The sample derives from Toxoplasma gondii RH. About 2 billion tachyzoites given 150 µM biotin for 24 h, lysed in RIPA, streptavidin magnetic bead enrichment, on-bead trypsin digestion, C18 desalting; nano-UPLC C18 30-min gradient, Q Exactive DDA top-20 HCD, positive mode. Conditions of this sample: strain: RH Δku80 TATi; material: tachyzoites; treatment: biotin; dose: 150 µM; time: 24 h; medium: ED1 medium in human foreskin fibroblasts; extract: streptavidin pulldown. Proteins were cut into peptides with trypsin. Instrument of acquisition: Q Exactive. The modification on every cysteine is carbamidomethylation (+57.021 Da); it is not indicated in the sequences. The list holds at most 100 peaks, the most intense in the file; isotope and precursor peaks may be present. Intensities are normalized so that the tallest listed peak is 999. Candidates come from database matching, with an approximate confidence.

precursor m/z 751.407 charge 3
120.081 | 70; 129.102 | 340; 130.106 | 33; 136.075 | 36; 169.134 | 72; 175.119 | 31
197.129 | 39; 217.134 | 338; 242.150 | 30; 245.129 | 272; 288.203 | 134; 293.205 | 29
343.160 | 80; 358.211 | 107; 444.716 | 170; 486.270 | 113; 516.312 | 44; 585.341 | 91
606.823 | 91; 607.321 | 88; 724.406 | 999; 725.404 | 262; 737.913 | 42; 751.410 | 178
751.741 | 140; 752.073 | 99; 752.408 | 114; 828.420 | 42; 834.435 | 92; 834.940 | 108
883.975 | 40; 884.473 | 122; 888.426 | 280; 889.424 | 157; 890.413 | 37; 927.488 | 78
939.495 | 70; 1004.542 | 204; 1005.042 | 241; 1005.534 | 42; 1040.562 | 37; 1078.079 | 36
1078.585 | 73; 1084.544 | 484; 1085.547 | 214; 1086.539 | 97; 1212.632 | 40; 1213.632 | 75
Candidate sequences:
1. PFLQVQDVIKPVPCDVEIR (0.99)
Modifications: only the fixed ones
Formula: C102H166N26O29S
Calculated mass: 2251.2035 Da
Matched intensity: 68%
From protein: Alveolin domain containing intermediate filament IMC1 (BN1205_024030, A0A0F7V263)
Species: Toxoplasma gondii
Order not fixed by the main ion series: Q6-D7, P11-V12, P13-D15, V16-E17
Fragment ions: [(175.12, "y1"), (288.20, "y2"), (516.31, "y4"), (888.43, "y7"), (444.72, "y7(2+)"), (1084.54, "y9"), (1212.63, "y10"), (606.82, "y10(2+)"), (834.44, "y14(2+)"), (883.98, "y15(2+)"), (1004.54, "y17(2+)"), (1078.08, "y18(2+)"), (245.13, "b2"), (358.21, "b3"), (486.27, "b4"), (585.34, "b5"), (828.42, "b7"), (927.49, "b8"), (1040.56, "b9"), (939.50, "y16-NH3(2+)"), (217.13, "a2"), (751.41, "p(3+)"), (169.13, "int(PV-CO)"), (197.13, "int(PV)"), (242.15, "int(LQ)"), (343.16, "int(VQD)"), (120.08, "immonium F"), (607.32, "y10(2+) isotope"), (751.74, "p(3+) isotope"), (752.07, "p(3+) 2nd isotope"), (752.41, "p(3+) 3rd isotope"), (834.94, "y14(2+) isotope"), (889.42, "y7 isotope"), (1005.04, "y17(2+) isotope"), (1078.59, "y18(2+) isotope"), (1085.55, "y9 isotope")]